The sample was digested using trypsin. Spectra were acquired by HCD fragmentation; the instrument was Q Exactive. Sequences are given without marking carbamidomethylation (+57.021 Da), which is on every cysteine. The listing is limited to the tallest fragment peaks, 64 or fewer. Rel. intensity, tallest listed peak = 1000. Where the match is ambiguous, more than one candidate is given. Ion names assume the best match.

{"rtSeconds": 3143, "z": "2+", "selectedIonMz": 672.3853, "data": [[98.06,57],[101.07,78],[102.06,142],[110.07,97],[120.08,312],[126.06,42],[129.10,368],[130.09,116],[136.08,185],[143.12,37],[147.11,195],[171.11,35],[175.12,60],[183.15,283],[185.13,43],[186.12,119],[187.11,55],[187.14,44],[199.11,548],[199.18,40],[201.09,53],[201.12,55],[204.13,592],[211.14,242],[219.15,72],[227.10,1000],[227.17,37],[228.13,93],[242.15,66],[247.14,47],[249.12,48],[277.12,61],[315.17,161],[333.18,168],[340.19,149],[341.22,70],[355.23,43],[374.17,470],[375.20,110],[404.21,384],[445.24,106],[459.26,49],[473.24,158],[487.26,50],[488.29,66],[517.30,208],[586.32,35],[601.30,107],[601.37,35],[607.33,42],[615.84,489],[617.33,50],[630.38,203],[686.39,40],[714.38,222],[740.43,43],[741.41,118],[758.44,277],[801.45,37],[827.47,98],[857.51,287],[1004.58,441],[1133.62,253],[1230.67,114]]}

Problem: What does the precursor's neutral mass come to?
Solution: The calculation (m/z − 1.00728) × 2 returns 1342.756 Da.

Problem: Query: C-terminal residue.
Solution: K = lysine.

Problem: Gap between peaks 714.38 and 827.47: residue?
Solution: Gap: 113.09 | Match: leucine or isoleucine (L/I) | Residue mass: 113.08

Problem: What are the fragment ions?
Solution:
mz,ion
615.84,y11^2
1004.58,y9
129.10,y1-H2O
183.15,a2
1133.62,y10
211.14,b2
714.38,b6
517.30,y5
630.38,y6
147.11,y1
340.19,b3
102.06,E immonium
130.09,y1-NH3
1230.67,y11
375.20,internal M[Oxidation]VK
601.30,internal PEM[Oxidation]VK
827.47,b7
488.29,internal M[Oxidation]VKL
201.12,y2-NH3
607.33,y11-NH3^2
686.39,a6

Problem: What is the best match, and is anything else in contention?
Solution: LPEM[Oxidation]VKLAVEAK
Conf.: 99%
Not ruled out: nothing close

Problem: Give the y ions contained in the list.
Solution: y1, y5, y6, y9, y10 and y11.

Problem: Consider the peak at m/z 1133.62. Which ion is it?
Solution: Ion: y10. m/z: 1133.62. Corresponds to the last 10 residues (EMVKLAVEAK), charge 1+.

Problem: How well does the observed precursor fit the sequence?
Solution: Calc. m/z 672.3838, error +2.2 ppm.